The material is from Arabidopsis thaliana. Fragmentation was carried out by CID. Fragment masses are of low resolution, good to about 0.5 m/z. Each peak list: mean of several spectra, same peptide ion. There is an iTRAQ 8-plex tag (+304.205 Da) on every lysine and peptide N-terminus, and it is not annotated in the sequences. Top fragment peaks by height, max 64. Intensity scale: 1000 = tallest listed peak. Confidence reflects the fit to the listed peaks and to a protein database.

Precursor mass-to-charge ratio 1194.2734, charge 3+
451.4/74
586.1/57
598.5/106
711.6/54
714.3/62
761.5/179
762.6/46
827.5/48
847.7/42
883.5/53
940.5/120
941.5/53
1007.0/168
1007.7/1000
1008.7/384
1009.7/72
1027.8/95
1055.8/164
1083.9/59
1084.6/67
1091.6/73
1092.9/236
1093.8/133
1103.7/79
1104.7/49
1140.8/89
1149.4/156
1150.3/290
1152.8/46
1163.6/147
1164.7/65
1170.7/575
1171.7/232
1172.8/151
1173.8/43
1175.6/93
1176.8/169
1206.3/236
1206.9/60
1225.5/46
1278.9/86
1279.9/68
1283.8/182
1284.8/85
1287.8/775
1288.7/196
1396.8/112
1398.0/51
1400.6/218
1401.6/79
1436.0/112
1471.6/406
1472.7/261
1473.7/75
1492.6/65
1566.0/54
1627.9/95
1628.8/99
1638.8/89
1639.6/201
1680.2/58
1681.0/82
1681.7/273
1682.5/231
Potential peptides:
- WNYDGSSTGQAPGEDSEVILYPQAIFK (prob. 65%)
- WNYDGSSTGQAPGQ[Deamidated]DSEVILYPQAIFK (prob. 20%)
Assignments for the first candidate: {"y1": 451.4, "y7²⁺": 586.1, "y2": 598.5, "y3": 711.6, "b4": 883.5, "b5": 940.5, "b5 M+1": 941.5, "y15²⁺": 1007.0, "y6": 1007.7, "y6 M+1": 1008.7, "y16²⁺": 1055.8, "b18-H2O²⁺": 1083.9, "b18²⁺": 1092.9, "b19-H2O²⁺": 1140.8, "b19²⁺": 1149.4, "y7-H2O": 1152.8, "y7": 1170.7, "y7 M+1": 1171.7, "b20²⁺": 1206.3, "b21-H2O²⁺": 1278.9, "y8": 1283.8, "y8 M+1": 1284.8, "b21²⁺": 1287.8, "y9": 1396.8, "b10": 1400.6, "b10 M+1": 1401.6, "b24²⁺": 1436.0, "b11": 1471.6, "b11 M+1": 1472.7, "b26²⁺": 1566.0}